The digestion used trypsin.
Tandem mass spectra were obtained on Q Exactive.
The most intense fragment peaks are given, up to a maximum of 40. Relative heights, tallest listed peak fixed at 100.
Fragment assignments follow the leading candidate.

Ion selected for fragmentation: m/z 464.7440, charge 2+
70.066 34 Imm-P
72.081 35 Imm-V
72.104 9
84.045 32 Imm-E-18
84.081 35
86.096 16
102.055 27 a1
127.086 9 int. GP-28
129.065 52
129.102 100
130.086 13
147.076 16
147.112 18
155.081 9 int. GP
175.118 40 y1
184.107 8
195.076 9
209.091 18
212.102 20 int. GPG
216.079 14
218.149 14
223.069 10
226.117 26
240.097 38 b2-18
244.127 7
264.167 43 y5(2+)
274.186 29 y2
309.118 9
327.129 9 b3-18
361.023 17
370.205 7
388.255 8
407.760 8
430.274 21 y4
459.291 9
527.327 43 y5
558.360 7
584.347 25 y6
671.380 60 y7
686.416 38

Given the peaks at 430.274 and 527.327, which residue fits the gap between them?
The peaks are 97.053 apart, matching proline (P) with residue mass 97.053.

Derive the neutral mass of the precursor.
927.473 Da, i.e. (m/z − 1.00728) × 2.

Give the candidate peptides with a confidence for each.
EQSGPGVVR (near certain)

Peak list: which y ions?
y1, y2, y4, y5, y6 and y7.

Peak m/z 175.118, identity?
The ion y1 gives the peak at m/z 175.118; it corresponds to the last residue (R), charge 1+.

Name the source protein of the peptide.
2-dehydropantoate 2-reductase (NITMOv2_2466, A0A0K2GDD7), residues 303 to 311.

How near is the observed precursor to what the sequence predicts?
Referenced to the computed m/z of 464.7460, the error is -4.2 ppm.